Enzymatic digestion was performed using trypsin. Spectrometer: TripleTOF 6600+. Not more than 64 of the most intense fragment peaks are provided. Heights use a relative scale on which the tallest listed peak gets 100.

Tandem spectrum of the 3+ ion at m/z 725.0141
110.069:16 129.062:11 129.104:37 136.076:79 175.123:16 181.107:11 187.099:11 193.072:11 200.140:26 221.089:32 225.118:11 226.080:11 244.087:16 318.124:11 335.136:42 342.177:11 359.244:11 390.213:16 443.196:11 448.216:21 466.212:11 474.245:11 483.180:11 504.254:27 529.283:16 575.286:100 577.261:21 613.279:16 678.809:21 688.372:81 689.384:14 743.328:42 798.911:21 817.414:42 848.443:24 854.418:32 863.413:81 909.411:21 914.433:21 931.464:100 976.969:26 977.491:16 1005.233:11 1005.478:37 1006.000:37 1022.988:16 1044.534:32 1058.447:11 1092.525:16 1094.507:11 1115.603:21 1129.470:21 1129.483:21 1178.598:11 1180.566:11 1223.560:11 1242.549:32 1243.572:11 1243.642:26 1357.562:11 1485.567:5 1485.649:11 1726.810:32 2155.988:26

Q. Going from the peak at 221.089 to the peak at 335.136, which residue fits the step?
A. Observed 114.047, residue mass 114.043, matched to asparagine (N).

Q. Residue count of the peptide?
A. Residue count: 19.

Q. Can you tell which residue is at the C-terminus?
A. The residue is arginine (R).

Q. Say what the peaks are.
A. 110.069 imm. H, 136.076 imm. Y, 221.089 b2, 335.136 b3, 390.213 y3, 448.216 b4, 483.180 internal-EESH, 504.254 y4, 575.286 y5, 577.261 b5, 613.279 b11-NH3^2+, 678.809 b12^2+, 688.372 y6, 743.328 b13^2+, 817.414 y7, 863.413 y15^2+, 914.433 y8-NH3, 931.464 y8, 976.969 y17^2+, 1005.478 y18^2+, 1044.534 y9, 1058.447 b9, 1129.483 b10, 1242.549 b11, 1243.642 y11, 1485.649 b13

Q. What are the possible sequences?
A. YGNIEESHQALNEIANSQR
Match confidence: near certain, 99%